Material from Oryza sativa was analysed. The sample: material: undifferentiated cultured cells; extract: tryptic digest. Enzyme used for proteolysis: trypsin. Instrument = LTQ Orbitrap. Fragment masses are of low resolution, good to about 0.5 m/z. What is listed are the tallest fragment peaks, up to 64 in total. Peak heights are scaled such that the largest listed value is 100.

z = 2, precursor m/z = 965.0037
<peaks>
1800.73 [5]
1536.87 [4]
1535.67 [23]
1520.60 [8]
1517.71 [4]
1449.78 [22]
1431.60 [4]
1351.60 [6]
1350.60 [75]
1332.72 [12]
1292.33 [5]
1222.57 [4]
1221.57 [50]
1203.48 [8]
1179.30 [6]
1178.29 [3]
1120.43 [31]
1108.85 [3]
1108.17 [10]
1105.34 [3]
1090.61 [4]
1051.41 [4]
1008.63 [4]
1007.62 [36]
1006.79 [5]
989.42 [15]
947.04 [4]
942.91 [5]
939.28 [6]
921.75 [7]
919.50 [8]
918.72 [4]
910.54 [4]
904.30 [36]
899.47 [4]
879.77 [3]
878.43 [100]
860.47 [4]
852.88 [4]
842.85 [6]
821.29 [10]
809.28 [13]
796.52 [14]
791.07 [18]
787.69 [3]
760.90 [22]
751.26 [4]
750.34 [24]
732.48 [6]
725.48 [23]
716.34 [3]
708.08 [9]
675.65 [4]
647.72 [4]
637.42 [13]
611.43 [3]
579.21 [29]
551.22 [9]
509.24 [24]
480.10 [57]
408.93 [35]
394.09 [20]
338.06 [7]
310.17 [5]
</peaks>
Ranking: {"[Gln->pyro-Glu]-QLLAAVETLEGALKDC[Carbamidomethyl]SK": 0.99}
Modified residues: cyclisation to pyroglutamate on the N-terminus and carbamidomethylation on C16
Explained intensity: 86%
Bonds covered: 14 of 17
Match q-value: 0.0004
Source protein: glutathione transferase (Os10g0528300, Q7G7F5)
Protein positions: 134-151
Protein's organism: Oryza sativa
Order taken from the database: Q1-L2, C16-K18
Labelled peaks: a3 = 310.17, b3 = 338.06, y3 = 394.09, b4 = 408.93, b5 = 480.10, y4 = 509.24, a6 = 551.22, b6 = 579.21, y11^2+ = 611.43, y5 = 637.42, y12^2+ = 675.65, b7 = 708.08, y13-H2O^2+ = 716.34, y13^2+ = 725.48, y6 = 750.34, y6 isotope = 751.26, y14^2+ = 760.90, y15^2+ = 796.52, b8 = 809.28, y7 = 821.29, y16^2+ = 852.88, y8-H2O = 860.47, y8 = 878.43, b9-H2O = 904.30, y9-H2O = 989.42, y9 = 1007.62, y9 isotope = 1008.63, b10 = 1051.41, b11-H2O = 1090.61, y10 = 1120.43, y11-H2O = 1203.48, y11 = 1221.57, y11 isotope = 1222.57, y12 = 1350.60, y12 isotope = 1351.60, y13-H2O = 1431.60, y13 = 1449.78, b15-H2O = 1517.71, y14 = 1520.60, b15 = 1535.67, b15 isotope = 1536.87, y17-NH3 = 1800.73